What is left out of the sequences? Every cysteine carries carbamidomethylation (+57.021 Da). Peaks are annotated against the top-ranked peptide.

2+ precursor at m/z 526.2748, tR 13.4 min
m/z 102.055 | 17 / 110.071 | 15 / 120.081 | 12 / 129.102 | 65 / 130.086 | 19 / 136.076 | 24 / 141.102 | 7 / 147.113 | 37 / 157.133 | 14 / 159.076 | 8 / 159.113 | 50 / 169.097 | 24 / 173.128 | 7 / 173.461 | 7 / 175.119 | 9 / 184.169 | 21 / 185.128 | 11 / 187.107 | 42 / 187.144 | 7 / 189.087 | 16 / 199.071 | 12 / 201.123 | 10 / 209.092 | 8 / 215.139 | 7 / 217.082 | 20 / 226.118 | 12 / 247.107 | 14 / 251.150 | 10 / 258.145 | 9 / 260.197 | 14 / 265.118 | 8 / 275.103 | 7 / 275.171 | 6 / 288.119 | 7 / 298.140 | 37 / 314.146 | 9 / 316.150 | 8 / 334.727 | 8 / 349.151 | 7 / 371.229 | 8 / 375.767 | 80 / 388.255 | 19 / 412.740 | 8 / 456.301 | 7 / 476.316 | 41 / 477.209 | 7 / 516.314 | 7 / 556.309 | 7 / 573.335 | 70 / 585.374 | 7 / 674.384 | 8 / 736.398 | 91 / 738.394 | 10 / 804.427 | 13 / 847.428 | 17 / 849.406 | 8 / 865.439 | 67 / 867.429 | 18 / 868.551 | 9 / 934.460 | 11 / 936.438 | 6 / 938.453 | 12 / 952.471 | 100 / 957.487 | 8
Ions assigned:
y1+ +K: 147.11
y2+ +L: 260.20
y3+ +Q: 388.26
y4+ +Q: 516.31
y5+ +G: 573.34
y6+ +Y: 736.40
y7+ +E: 865.44
y8+ +S: 952.47
b2+ +VS: 187.11
b3+ +E: 316.15
y1-H2O+: 129.10
y1-NH3+: 130.09
y3-NH3+: 371.23
y5-NH3+: 556.31
y7-H2O+: 847.43
y8-H2O+: 934.46
b2-H2O+: 169.10
b3-H2O+: 298.14
a2+: 159.11
internal SE-CO: 189.09
internal SE-H2O: 199.07
internal SE: 217.08
internal GQQ: 314.15
internal YGQ: 349.15
internal YGQQ: 477.21
imm(E): 102.06
imm(Y): 136.08
Match: VSEYGQQLK (confidence 99%)
Modifications: none
Elemental formula: C46H74N12O16
Bond coverage: 8 of 8
Precursor neutral mass: 1050.535 Da
Order not fixed by the main ion series: none

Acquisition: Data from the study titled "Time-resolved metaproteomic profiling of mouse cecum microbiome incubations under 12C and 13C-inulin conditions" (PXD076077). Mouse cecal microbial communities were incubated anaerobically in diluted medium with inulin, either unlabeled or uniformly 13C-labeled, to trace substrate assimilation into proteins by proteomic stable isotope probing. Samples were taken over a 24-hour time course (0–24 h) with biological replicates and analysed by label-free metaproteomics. Proteins were cut into peptides with trypsin. The mass spectrometer used was Orbitrap Fusion, with HCD as the fragmentation method.